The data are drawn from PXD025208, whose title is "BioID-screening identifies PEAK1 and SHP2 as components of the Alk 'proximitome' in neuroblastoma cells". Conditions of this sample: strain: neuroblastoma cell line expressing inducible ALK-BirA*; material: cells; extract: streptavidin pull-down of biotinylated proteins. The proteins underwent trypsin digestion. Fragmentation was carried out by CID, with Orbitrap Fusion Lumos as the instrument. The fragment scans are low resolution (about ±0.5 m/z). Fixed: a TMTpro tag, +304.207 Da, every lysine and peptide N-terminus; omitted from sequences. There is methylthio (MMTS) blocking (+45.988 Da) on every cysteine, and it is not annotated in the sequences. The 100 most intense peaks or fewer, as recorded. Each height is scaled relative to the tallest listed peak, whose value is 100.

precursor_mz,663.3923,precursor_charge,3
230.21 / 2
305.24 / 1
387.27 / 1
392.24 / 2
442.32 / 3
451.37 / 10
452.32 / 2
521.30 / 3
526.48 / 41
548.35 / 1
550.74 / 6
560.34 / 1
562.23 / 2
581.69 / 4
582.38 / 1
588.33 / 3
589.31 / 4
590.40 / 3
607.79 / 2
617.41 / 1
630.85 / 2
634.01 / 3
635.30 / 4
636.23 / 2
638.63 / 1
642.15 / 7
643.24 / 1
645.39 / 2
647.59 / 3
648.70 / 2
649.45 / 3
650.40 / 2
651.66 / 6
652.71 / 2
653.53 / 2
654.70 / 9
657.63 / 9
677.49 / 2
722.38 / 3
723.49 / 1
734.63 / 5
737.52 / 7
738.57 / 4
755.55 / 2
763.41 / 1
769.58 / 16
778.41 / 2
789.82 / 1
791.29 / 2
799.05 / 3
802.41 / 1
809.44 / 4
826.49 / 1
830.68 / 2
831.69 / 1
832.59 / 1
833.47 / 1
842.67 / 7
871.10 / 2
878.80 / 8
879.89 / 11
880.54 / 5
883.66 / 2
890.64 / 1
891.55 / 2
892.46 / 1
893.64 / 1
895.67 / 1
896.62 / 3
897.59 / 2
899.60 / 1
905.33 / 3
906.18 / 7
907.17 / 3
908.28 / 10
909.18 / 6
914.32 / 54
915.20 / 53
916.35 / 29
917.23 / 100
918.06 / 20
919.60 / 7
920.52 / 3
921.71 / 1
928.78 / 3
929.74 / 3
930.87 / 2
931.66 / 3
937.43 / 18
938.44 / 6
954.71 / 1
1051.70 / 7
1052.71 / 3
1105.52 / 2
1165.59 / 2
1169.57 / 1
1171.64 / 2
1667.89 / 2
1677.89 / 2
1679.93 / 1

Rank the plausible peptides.
SENSSQPAKK 99%

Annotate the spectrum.
451.37 (y1), 883.66 (y2), 442.32 (y2(2+)), 1051.70 (y4), 526.48 (y4(2+)), 634.01 (y6(2+)), 734.63 (y8(2+)), 799.05 (y9(2+)), 521.30 (b2), 635.30 (b3), 722.38 (b4), 809.44 (b5), 937.43 (b6), 769.58 (b9(2+)), 657.63 (prec-18(3+)), 452.32 (y1 iso1), 636.23 (b3 iso1), 723.49 (b4 iso1), 938.44 (b6 iso1), 1052.71 (y4 iso1)

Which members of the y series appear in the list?
y1, y2, y4, y6, y8 and y9.

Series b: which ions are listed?
b2, b3, b4, b5, b6 and b9.